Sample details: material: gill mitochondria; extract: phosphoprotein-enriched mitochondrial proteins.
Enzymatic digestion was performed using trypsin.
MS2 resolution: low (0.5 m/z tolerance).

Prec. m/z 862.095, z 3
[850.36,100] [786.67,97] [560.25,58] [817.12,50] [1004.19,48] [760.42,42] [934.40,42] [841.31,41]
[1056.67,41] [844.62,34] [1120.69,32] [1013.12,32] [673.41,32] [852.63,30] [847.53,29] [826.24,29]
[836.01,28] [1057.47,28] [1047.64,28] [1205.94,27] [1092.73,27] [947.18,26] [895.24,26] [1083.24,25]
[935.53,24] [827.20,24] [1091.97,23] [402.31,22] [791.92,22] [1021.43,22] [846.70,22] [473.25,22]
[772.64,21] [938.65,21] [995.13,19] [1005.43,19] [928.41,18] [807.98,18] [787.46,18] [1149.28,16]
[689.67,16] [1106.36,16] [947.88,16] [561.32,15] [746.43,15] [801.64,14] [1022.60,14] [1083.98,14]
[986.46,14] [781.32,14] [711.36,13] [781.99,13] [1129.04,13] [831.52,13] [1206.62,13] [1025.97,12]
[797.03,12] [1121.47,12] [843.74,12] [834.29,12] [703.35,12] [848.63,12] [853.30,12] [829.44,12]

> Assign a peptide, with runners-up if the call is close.
EIMVIERDPMYTTASSSLSAGGIR
ID confidence: 99%
Competing matches: nothing close

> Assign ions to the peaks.
402.31 -> y4 | 473.25 -> y5 or b4 | 560.25 -> y6 | 561.32 -> y6 isotope | 673.41 -> y7 | 760.42 -> y8 | 817.12 -> b14-H2O++ | 826.24 -> b14++ | 829.44 -> y9-H2O | 847.53 -> y9 | 848.63 -> y9 isotope | 934.40 -> y10 | 986.46 -> b8 | 1004.19 -> b18-H2O++ | 1013.12 -> b18++ | 1047.64 -> b19-H2O++ or y20-H2O++ | 1056.67 -> y20++ or b19++ | 1091.97 -> b20++ | 1106.36 -> y21++ or y12 | 1120.69 -> b21++ | 1149.28 -> b22++ | 1205.94 -> b23++

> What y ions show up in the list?
y4, y6, y7, y8, y9 and y10.

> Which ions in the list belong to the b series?
b8, b14, b18, b20, b21, b22 and b23.

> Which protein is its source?
FAD-dependent oxidoreductase domain-containing protein 1 (A0A8W8LD85), residues 74 to 97 (other genes whose proteins hold it: 2).

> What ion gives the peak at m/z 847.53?
Peak m/z 847.53 -> y9: the last 9 residues (SSLSAGGIR), charge 1+.